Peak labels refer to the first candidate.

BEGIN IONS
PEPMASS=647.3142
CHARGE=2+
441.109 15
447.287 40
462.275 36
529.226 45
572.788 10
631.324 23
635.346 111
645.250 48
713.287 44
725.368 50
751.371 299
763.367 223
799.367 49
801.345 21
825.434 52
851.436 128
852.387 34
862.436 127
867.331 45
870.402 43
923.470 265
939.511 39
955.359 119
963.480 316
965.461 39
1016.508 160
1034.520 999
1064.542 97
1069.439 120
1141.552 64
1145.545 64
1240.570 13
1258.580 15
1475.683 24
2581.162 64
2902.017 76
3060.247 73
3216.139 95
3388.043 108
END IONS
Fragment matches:
y4: 462.28
y7: 763.37
y8: 862.44
y9: 963.48
y10: 1034.52
y10-18: 1016.51
y11-17: 1145.55
y11-18(2+): 572.79
Sequence: MQATVDADMLAK
Match confidence: 0.90
Elemental formula: C53H92N14O19S2
Theoretical neutral mass: 1292.6105 Da
Error: +2.6 ppm
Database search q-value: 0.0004
Protein: Phosphate butyryltransferase (Phosphotransbutyrylase) (ptb1, Q189Q9)
Location: 187-198
Species: Clostridioides difficile
Residues the ladder does not order: M1-Q2, D6-D8, M9-K12

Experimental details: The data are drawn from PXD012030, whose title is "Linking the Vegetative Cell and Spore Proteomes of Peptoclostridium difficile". The biological material was derived from Clostridioides difficile 630. Sample conditions: strain: 630; method: 15N metabolic labelling; ZIC-HILIC fractionation; nanoLC FT-ICR MS/MS. Peptides were produced with trypsin as the protease.